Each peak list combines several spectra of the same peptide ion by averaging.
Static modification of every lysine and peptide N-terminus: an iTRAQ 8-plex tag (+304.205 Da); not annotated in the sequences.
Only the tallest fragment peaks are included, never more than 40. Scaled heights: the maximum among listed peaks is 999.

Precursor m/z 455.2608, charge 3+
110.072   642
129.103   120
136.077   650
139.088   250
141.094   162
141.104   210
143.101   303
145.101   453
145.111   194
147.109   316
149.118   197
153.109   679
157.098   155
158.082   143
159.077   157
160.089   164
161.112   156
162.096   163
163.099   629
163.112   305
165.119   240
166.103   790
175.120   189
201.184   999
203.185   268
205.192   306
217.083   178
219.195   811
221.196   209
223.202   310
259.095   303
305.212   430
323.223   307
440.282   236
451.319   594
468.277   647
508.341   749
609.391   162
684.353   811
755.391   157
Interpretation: YTDATGK (99%)
Modifications: only the fixed ones | Elemental formula: C46[13C]14H98N14[15N]2O19 | Calculated mass: 1362.7605 Da | Intensity explained: 30% | Cleavages seen: 5 of 6 | Protein match: UPF0441 protein YgiB (ygiB, P0ADT2) | Protein positions: 160-166
Annotated peaks: 451.319 y1, 508.341 y2, 609.391 y3, 468.277 b1, 684.353 b3, 755.391 b4, 440.282 a1, 136.077 Y immonium, 305.212 cleaved tag

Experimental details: The biological material was derived from Escherichia coli. The spectra were recorded with HCD fragmentation.